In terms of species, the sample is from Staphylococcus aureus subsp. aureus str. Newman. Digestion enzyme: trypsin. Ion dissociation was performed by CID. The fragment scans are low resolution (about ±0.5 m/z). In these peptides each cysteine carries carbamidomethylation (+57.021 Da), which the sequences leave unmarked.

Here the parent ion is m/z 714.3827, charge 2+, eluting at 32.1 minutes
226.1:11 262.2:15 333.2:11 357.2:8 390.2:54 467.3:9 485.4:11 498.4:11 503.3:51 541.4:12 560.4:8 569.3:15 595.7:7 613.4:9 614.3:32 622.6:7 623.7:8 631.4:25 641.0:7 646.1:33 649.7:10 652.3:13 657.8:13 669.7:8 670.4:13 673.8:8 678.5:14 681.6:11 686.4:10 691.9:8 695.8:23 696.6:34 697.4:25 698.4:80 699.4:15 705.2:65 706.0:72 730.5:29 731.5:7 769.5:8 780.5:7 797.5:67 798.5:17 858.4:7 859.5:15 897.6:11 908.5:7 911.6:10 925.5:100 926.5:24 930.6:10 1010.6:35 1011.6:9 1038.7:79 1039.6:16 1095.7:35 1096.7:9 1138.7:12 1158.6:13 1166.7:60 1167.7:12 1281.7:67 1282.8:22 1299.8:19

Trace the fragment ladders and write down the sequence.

The precursor sits at m/z 714.3827 with charge 2+, so the neutral mass is 1426.751 Da.

y fragments, read from the C-terminus, starting with one water and one proton (19.018):
y2 262.2: +243.2 = tentatively D + K/Q, or E + N, or G + W, or R + S, order unknown
y3 333.2: +71.0 = A
y4 390.2: +57.0 = G
y5 503.3: +113.1 = L/I
y6 631.4: +128.1 = K/Q
y7 730.5: +99.1 = V
y8 859.5: +129.0 = E
y9 930.6: +71.1 = A
y11 1158.6: +228.0 = tentatively D + L/I, or E + V, or M + P, or N + N, order unknown
What remains between the final y ion and the whole peptide (MH+)? 269.2 = tentatively L/I + R, order unknown

b ladder (N-terminus first), start = proton (1.007):
b ion 498.4: +497.4 = residues not identified by this step
b ion 569.3: +70.9 = A
b ion 698.4: +129.1 = E
b ion 797.5: +99.1 = V
b ion 925.5: +128.0 = K/Q
b ion 1038.7: +113.2 = L/I
b ion 1095.7: +57.0 = G
b ion 1166.7: +71.0 = A
b ion 1281.7: +115.0 = D
From the last b ion to the whole peptide (MH+ - H2O): 128.0 = K/Q

Partial sequence: [269.2 Da][228.0 Da]AEV(K/Q)LGAD(K/Q). Any L could be I.

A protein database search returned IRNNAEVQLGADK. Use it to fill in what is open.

269.2: IR, 269.185 by calculation
228.0: NN, 228.086 by calculation
The whole peptide comes to 1426.753 Da, against 1426.751 measured.

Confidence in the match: high
Fragment annotation: y2+ 262.2 | y3+ 333.2 | y4+ 390.2 | y5-H2O+ 485.4 | b4+ 498.4 | y5+ 503.3 | a5+ 541.4 | b5+ 569.3 | y6-H2O+ 613.4 | y6-NH3+ 614.3 | y6+ 631.4 | a6+ 670.4 | b6+ 698.4 | b6+ iso1 699.4 | precursor-H2O++ 705.2 | y7+ 730.5 | y7+ iso1 731.5 | a7+ 769.5 | b7-NH3+ 780.5 | b7+ 797.5 | b7+ iso1 798.5 | y8+ 859.5 | b8-NH3+ 908.5 | b8+ 925.5 | b8+ iso1 926.5 | y9+ 930.6 | b9+ 1038.7 | b9+ iso1 1039.6 | b10+ 1095.7 | b10+ iso1 1096.7 | y11+ 1158.6 | b11+ 1166.7 | b11+ iso1 1167.7 | b12+ 1281.7 | b12+ iso1 1282.8